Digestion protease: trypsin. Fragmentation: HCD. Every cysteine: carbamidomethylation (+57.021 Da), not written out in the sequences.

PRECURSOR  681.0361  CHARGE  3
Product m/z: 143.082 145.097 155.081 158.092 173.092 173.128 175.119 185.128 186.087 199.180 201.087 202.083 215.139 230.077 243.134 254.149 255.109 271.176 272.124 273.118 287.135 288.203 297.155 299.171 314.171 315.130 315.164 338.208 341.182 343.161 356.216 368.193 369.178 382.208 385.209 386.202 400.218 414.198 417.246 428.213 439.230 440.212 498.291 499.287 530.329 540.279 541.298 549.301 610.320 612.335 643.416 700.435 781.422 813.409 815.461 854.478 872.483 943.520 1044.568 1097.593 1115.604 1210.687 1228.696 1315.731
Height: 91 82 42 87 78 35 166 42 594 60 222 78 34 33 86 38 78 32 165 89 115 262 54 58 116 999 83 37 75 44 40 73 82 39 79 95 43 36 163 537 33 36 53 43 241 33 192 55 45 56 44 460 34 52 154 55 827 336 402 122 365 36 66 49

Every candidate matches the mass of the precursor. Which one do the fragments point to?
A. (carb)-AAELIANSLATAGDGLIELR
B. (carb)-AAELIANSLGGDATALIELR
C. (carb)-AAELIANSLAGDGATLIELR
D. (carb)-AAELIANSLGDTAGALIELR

A, i.e. (carb)-AAELIANSLATAGDGLIELR.

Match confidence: 0.99
Annotation: 145.097 is internal AT-CO, 155.081 is internal AT-H2O, 158.092 is a2, 173.092 is internal AT, 175.119 is y1, 185.128 is internal IA, 186.087 is b2, 201.087 is internal AE, 202.083 is internal NS, 215.139 is internal EL-CO, 230.077 is internal GDG, 243.134 is internal EL, 255.109 is internal ANS-H2O, 271.176 is y2-NH3, 273.118 is internal ANS, 287.135 is a3, 288.203 is y2, 297.155 is internal NSL-H2O, 299.171 is internal IAN, 314.171 is internal AEL, 315.130 is b3, 315.164 is internal NSL, 338.208 is internal ELI-H2O, 343.161 is internal GDGL, 356.216 is internal ELI, 386.202 is internal IANS, 400.218 is y3-NH3, 417.246 is y3, 428.213 is b4, 530.329 is y4, 541.298 is b5, 549.301 is y11-H2O++, 612.335 is b6, 643.416 is y5, 700.435 is y6, 813.409 is b8, 815.461 is y7, 854.478 is y8-H2O, 872.483 is y8, 943.520 is y9, 1044.568 is y10, 1097.593 is y11-H2O, 1115.604 is y11, 1210.687 is y12-H2O, 1228.696 is y12, 1315.731 is y13